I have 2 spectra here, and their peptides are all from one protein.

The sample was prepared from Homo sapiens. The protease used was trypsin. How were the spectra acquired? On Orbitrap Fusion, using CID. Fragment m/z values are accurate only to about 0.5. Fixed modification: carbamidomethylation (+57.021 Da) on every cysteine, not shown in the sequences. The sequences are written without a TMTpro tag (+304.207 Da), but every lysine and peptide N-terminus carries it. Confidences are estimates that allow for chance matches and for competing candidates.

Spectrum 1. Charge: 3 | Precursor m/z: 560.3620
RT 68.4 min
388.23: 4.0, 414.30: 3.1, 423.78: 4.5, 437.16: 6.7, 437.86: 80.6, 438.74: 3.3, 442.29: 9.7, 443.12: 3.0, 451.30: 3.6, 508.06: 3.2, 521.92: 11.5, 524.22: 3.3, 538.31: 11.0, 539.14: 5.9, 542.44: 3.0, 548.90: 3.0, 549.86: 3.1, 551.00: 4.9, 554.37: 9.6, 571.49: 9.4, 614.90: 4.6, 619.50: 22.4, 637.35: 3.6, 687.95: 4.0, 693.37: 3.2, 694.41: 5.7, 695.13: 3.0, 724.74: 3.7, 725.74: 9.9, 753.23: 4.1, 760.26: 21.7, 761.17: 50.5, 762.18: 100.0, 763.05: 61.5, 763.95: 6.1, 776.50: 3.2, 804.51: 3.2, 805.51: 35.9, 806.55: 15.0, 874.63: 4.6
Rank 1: HKPAVSK [98%]
Peak identities: 451.30 [y1 +K] | 538.31 [y2 +S] | 637.35 [y3 +V] | 805.51 [y5 +PA] | 442.29 [b1 +H] | 874.63 [b2 +K] | 437.86 [b2^2] | 521.92 [b4^2 +PA] | 571.49 [b5^2 +V] | 614.90 [b6^2 +S] | 414.30 [a1] | 619.50 [y6^2 or y3-H2O] | 554.37 [p-H2O^3] | 443.12 [b1+i] | 806.55 [y5+i]

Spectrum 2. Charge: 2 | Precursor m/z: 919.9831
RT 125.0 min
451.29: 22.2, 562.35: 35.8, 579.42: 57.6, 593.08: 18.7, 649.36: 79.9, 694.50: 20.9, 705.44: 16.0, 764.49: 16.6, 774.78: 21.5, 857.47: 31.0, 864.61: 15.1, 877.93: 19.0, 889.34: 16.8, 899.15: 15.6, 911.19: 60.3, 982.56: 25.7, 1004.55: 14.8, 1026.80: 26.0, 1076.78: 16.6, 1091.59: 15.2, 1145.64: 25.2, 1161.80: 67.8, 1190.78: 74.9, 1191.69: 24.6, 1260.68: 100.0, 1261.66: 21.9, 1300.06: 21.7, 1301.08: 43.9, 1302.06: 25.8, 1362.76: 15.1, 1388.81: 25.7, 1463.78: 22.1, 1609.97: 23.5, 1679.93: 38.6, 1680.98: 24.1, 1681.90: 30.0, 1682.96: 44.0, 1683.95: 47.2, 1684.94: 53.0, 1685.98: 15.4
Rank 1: ATGDWFYDQK [99%]
Peak identities: 451.29 [y1 +K] | 579.42 [y2 +Q] | 694.50 [y3 +D] | 857.47 [y4 +Y] | 1004.55 [y5 +F] | 1190.78 [y6 +W] | 1362.76 [y8 +GD] | 1463.78 [y9 +T] | 649.36 [b4] | 982.56 [b6 +WF] | 1145.64 [b7 +Y] | 1260.68 [b8 +D] | 1388.81 [b9 +Q] | 911.19 [p-H2O^2] | 1191.69 [y6+i] | 1261.66 [b8+i]

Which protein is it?
Synaptotagmin-like protein 4 (SYTL4, Q96C24).

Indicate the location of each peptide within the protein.
ATGDWFYDQK (114-123), HKPAVSK (142-148).

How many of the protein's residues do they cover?
17 of 671 residues (3%).